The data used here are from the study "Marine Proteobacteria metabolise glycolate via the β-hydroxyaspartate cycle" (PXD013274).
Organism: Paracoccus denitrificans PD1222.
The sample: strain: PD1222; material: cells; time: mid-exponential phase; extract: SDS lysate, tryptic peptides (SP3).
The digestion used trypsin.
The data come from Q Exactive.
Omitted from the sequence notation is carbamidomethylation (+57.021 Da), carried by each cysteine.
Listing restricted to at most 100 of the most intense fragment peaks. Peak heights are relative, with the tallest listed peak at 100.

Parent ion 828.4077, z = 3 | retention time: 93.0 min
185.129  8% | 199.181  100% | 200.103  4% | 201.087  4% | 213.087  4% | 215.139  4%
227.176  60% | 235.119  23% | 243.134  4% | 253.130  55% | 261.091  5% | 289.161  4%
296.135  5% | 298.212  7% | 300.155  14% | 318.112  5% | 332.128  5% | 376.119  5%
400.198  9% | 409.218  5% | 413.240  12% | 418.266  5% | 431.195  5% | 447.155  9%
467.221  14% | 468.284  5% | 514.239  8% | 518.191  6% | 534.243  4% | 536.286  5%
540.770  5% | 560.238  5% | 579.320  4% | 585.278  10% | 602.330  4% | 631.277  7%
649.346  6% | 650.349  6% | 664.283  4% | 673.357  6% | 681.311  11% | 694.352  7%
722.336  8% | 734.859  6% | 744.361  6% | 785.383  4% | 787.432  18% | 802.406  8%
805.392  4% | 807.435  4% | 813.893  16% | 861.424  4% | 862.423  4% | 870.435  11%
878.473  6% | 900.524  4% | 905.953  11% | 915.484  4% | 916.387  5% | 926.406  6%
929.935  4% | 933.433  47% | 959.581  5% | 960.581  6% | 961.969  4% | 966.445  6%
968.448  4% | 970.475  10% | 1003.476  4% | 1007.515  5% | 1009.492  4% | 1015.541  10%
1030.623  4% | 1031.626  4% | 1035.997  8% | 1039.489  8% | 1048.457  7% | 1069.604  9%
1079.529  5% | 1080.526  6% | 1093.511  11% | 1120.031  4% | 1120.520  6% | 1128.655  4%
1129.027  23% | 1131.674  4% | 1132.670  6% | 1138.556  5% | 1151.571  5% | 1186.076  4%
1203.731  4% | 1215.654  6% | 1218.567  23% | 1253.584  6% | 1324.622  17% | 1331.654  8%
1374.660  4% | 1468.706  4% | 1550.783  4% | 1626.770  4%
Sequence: LLADMEALGTHIGLDPNHANFPH (high)
Precursor mass error: -2.0 ppm; Matched intensity: 66%; Backbone bonds with an ion: 18 of 22; Protein: ATP synthase epsilon chain (atpC, A1B8P1); Observed mass: 2482.201 Da; Stretches of unproven order: G13-L14, P16-N17, P22-H23
Fragment assignments:
ion	m/z
y2+ +PH	253.130
y3+ +F	400.198
y4+ +N	514.239
y5+ +A	585.278
y6+ +H	722.336
y8+ +PN	933.433
y8++	467.221
y9+ +D	1048.457
y11+ +GL	1218.567
y12+ +I	1331.654
y13+ +H	1468.706
y13++	734.859
y14++ +T	785.383
y15+ +G	1626.770
y15++	813.893
y16++ +L	870.435
y17++ +A	905.953
y18++ +E	970.475
y19++ +M	1035.997
y20++ +D	1093.511
y21++ +A	1129.027
b2+ +LL	227.176
b3+ +A	298.212
b4+ +D	413.240
b7+ +MEA	744.361
b15+	1550.783
y2-H2O+	235.119
y16-H2O++	861.424
y18-NH3++	961.969
y21-H2O++	1120.031
y21-NH3++	1120.520
a2+	199.181
int. EA	201.087
int. DP	213.087
int. ME	261.091
int. GTH	296.135
int. LAD	300.155
int. ADM	318.112
int. MEA	332.128
int. DME	376.119
int. LGTH	409.218
int. LADM	431.195
int. ADME	447.155
int. PNHAN	534.243
int. PNHANF	681.311
Likely co-fragmented peptide: AIHQQAPDFAAQATASEILVTGIK (3+), giving b2+ 185.129, y4+ 418.266, b6+ 649.346, y9+ 959.581, b10+ 1079.529